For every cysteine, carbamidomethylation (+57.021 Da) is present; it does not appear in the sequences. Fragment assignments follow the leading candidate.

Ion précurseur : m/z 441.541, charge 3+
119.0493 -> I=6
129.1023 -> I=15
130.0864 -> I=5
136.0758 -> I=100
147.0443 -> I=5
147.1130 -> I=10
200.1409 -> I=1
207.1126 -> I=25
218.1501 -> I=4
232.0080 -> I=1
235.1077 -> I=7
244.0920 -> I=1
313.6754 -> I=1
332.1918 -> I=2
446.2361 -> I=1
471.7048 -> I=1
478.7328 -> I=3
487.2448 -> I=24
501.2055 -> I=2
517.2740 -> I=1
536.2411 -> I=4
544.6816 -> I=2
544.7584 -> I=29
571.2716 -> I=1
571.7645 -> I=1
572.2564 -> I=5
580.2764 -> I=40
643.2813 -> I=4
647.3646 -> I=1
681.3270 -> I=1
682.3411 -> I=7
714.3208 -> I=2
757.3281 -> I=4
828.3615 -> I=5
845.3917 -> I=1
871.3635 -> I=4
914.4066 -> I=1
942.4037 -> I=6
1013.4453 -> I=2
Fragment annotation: 147.1130: y1 +K; 218.1501: y2 +A; 332.1918: y3 +N; 446.2361: y4 +N; 517.2740: y5 +A; 487.2448: y10^2; 544.7584: y11^2 +D; 580.2764: y12^2 +A; 235.1077: b2 +YA; 129.1023: y1-18; 130.0864: y1-17; 200.1409: y2-18; 478.7328: y10-17^2; 536.2411: y11-17^2; 571.2716: y12-18^2; 571.7645: y12-17^2; 207.1126: a2; 244.0920: int ADG; 136.0758: imm. Y
Hits:
1) YADGRGDAANNAK (confidence 99%)
Mods: none; Chemical formula: C53H83N19O21; Theoretical neutral mass: 1321.6011 Da; Matched intensity: 82%; Bonds covered: 8 of 12; Source protein: dITP/XTP pyrophosphatase (PA0387, Q9I6A8); Position in protein: 90-102; Observed mass: 1321.601 Da

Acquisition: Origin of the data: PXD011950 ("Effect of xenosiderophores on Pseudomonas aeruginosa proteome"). The sample was taken from Pseudomonas aeruginosa PAO1. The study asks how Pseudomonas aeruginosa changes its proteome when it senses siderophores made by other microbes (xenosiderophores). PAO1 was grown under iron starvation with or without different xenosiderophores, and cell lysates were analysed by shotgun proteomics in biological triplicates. Sample details: strain: PAO1; material: cell lysate; medium: iron-starvation medium. The proteins were cleaved with trypsin. The peptides were measured on Q Exactive.